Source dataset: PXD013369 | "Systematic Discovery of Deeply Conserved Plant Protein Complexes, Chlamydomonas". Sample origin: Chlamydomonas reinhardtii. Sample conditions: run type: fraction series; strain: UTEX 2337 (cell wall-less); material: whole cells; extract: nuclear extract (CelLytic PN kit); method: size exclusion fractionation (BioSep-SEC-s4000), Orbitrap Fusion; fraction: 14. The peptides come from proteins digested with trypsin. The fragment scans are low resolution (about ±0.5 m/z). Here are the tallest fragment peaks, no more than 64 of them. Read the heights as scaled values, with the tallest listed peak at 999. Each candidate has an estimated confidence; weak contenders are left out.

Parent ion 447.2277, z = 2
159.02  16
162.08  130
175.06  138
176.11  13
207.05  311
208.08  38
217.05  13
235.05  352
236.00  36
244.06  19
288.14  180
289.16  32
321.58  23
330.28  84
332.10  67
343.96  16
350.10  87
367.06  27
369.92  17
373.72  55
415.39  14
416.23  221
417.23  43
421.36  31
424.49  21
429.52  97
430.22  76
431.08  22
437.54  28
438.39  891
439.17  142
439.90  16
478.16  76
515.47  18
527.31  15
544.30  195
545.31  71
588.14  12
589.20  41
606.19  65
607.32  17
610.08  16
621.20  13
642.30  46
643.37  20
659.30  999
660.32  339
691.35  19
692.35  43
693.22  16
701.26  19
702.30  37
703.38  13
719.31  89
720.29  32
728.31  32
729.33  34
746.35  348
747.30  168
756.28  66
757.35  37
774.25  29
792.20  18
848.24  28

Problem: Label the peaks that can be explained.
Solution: y1 at 175.06, a2 at 207.05, b2 at 235.05, y2 at 288.14, y5(2+) at 330.28, b3-H2O at 332.10, b3 at 350.10, y6(2+) at 373.72, y3 at 416.23, y3 isotope at 417.23, prec-H2O(2+) at 438.39, b4 at 478.16, y4 at 544.30, y4 isotope at 545.31, b5-NH3 at 589.20, b5 at 606.19, b5 isotope at 607.32, y5-NH3 at 642.30, y5-NH3 isotope at 643.37, y5 at 659.30, y5 isotope at 660.32, b6-NH3 at 702.30, b6-NH3 isotope at 703.38, b6 at 719.31, b6 isotope at 720.29, y6-H2O at 728.31, y6-NH3 at 729.33, y6 at 746.35, y6 isotope at 747.30

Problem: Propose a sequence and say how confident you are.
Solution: FSDQQLR
Chance of being right: 99%

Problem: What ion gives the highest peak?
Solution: Ion: y5. m/z: 659.30. Corresponds to the last 5 residues (DQQLR), charge 1+.